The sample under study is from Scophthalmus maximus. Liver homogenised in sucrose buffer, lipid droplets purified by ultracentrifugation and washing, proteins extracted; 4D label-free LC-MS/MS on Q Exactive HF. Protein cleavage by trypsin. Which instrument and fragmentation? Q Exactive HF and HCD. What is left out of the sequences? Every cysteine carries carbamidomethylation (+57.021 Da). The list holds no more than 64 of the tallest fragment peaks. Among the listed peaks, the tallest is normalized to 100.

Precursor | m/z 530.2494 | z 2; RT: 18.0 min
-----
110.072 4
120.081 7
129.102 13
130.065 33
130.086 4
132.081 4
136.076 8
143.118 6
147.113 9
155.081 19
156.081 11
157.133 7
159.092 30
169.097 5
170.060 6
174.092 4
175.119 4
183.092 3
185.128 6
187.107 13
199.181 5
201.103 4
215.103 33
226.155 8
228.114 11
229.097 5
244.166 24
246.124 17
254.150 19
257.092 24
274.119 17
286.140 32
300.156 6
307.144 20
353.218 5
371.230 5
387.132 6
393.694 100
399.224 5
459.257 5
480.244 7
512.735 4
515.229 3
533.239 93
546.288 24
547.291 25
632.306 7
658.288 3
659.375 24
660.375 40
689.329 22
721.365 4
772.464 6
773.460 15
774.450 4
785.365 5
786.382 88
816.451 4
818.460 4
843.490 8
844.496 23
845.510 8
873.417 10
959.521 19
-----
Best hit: WSPGVPECK, probability 99%
Mods: only the fixed ones; Precursor error: -1.2 ppm; Explained intensity: 49%; Cleavages seen: 7 of 8; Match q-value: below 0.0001; Observed mass: 1058.484 Da; Order taken from the database: P6-E7
Fragment ions:
y1	147.113
y2	307.144
y4	533.239
y5	632.306
y6	689.329
y7	786.382
y7++	393.694
y8	873.417
b2	274.119
y1-H2O	129.102
y1-NH3	130.086
y4-H2O	515.229
a2	246.124
int PG	155.081
int PGV	254.150
int PEC	387.132
int PGVPE	480.244
immonium W	159.092
Probably co-isolated: VDALLSSQPK [z=2] - b2 215.103, y2 244.166, b3 286.140, b4 399.224, y4 459.257, y5 546.288, y6 659.375, y8 843.490